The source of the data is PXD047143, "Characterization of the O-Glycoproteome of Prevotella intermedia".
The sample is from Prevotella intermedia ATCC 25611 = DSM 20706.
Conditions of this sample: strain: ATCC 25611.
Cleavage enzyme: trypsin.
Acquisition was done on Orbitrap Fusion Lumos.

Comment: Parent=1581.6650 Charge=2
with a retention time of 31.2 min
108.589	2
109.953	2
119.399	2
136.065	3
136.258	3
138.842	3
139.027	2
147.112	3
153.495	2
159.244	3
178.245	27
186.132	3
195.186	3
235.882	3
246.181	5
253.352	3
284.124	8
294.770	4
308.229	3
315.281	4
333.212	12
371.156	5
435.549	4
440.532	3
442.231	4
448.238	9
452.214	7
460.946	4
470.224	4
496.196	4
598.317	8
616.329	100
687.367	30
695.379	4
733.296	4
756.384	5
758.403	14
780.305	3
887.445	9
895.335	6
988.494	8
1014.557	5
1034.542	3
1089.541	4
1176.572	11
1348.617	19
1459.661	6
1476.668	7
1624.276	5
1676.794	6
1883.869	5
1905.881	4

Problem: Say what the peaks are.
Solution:
616.329 → y6
687.367 → y7
1348.617 → y14
758.403 → y8
333.212 → y3
1176.572 → y12
887.445 → y9
448.238 → y4
598.317 → y6-18
988.494 → y10
284.124 → b3-18
1476.668 → y15
895.335 → b8
1676.794 → y17
1459.661 → y15-17
371.156 → int(PADS)
246.181 → y2
470.224 → int(PADSV)
1089.541 → y11
1905.881 → y19
780.305 → b7
147.112 → y1

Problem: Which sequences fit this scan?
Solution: VDSTEM(ox)TDSM(ox)QNDSLQGDSTTEAAPADSVK (prob. 99%)

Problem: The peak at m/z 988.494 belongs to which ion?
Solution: The peak at m/z 988.494 is assigned to y10, which represents the last 10 residues (TEAAPADSVK), charge 1+.